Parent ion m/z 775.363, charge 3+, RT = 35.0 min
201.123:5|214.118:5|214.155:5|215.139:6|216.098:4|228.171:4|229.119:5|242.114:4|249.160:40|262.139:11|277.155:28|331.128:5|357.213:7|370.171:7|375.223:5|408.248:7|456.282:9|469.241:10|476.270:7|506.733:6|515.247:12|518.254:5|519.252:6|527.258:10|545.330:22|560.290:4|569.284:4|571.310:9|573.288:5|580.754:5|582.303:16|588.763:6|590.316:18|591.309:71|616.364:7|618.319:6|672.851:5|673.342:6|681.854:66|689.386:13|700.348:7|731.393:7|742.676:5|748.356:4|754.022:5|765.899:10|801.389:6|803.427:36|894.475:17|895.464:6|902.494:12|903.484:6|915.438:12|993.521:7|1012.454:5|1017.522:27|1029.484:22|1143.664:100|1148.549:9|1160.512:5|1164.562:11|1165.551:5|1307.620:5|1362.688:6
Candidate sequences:
#1 KVEVDETNNM[Oxidation]MDVNVNTLDK (0.55)
#2 KVEVDETNNMM[Oxidation]DVNVNTLDK (0.45)
From protein: Uncharacterized protein (PSYICH_LOCUS1754, A0A9P0CJC7); Species: Psylliodes chrysocephalus; Measured neutral mass: 2323.067 Da
Annotation (top candidate): 803.427 is y7 | 277.155 is b5-H2O++ | 1017.522 is y9 | 1029.484 is b9 | 590.316 is y5 | 689.386 is y6 | 902.494 is y8 | 515.247 is b9++ | 915.438 is b8 | 262.139 is y2 | 1148.549 is y10 | 456.282 is b4 | 571.310 is b5 | 476.270 is y4 | 357.213 is b3 | 700.348 is b6 | 588.763 is b10++ | 506.733 is b9-NH3++ | 801.389 is b7 | 573.288 is y5-NH3 | 1012.454 is b9-NH3 | 375.223 is y3 | 228.171 is b2

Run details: Source species: Psylliodes chrysocephalus. Sample details: material: whole body, adult females (pool of 4). Digestion enzyme: trypsin. For these measurements the instrument was Q Exactive and fragmentation was done by HCD.